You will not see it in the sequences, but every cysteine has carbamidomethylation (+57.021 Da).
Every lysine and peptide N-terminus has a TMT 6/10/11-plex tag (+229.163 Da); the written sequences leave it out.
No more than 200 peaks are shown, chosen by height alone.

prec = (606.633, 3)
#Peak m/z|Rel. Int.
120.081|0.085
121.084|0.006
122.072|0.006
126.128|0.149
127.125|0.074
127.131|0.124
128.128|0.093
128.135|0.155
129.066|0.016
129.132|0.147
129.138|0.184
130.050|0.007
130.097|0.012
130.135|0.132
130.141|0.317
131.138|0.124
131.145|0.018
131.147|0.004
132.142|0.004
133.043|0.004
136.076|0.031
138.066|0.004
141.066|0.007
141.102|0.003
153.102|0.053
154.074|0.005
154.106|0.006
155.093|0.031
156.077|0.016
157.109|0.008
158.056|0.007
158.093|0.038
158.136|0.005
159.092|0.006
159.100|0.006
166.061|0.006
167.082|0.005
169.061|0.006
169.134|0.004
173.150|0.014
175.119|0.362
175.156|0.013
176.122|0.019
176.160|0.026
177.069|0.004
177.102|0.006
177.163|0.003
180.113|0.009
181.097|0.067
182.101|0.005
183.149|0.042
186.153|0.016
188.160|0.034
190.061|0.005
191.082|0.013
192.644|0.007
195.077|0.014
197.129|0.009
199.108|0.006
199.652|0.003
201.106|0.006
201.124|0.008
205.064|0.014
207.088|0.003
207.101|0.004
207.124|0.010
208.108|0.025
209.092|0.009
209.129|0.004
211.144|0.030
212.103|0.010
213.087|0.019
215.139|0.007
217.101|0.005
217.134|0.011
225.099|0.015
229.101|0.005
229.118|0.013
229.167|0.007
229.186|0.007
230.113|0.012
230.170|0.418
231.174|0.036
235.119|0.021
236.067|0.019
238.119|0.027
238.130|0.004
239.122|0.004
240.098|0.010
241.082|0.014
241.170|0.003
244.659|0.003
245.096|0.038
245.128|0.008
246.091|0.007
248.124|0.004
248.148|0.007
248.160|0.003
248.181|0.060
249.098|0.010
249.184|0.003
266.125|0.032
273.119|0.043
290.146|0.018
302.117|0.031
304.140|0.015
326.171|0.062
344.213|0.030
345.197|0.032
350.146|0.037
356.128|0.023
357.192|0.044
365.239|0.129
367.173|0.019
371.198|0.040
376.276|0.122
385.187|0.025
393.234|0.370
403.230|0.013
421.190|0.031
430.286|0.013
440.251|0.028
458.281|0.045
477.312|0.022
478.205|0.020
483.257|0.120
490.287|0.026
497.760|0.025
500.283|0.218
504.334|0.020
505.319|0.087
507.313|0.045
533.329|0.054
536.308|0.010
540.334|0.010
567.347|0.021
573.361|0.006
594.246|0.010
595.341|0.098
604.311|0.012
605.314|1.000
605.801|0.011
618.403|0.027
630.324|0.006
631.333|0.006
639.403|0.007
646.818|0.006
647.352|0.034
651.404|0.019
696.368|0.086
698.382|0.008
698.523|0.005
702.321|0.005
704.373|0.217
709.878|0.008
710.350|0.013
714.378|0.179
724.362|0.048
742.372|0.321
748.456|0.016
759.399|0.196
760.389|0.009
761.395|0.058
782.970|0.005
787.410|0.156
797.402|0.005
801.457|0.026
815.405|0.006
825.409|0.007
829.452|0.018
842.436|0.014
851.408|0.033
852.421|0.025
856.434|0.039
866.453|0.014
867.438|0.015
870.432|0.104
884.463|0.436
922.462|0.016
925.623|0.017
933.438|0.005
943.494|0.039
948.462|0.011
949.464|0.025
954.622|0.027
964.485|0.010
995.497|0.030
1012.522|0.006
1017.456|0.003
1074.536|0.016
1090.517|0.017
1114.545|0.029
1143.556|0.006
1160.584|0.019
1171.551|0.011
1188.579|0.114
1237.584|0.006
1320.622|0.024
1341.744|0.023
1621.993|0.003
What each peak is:
175.119,y1
290.146,y2
403.230,y3
500.283,y4
647.352,y5
704.373,y6
851.408,y7
948.462,y8
393.234,b1
490.287,b2
742.372,b4
870.432,b5
1171.551,b8
157.109,y1-H2O
158.093,y1-NH3
273.119,y2-NH3
483.257,y4-NH3
630.324,y5-NH3
787.410,y7-CH4SO
884.463,y8-CH4SO
1012.522,y9-CH4SO
724.362,b4-H2O
365.239,a1
714.378,a4
842.436,a5
302.117,int(PM(ox)G)
326.171,int(PLD)
350.146,int(PDH)
478.205,int(PDHQ)
120.081,imm. F
136.076,imm. Y
230.170,whole tag
126.128,reporter ion
127.125,reporter ion
127.131,reporter ion
128.128,reporter ion
128.135,reporter ion
129.132,reporter ion
129.138,reporter ion
130.135,reporter ion
130.141,reporter ion
131.138,reporter ion
131.145,reporter ion
131.147,reporter ion
121.084,imm. F 13C
132.142,reporter ion 13C
176.122,y1 13C
231.174,whole tag 13C
Matches:
1. YPDHQPM(ox)GFPLDR - confident
Modified residues: oxidation on M7 | Chemical formula: C79[13C]4H121N20[15N]O23S | Explained intensity: 57% | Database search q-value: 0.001 | Measured neutral mass: 1816.877 Da

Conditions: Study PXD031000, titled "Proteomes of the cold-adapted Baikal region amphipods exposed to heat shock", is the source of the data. Conditions of this sample: organism: Eulimnogammarus cyaneus; material: whole body; mixed conditions: heat shock (24.6 °C, 24 h), control 6 °C before and after exposition, pooled reference. Enzyme used for proteolysis: trypsin. Instrument for these spectra: Q Exactive. Note that fragments of known charge are reported as if singly charged.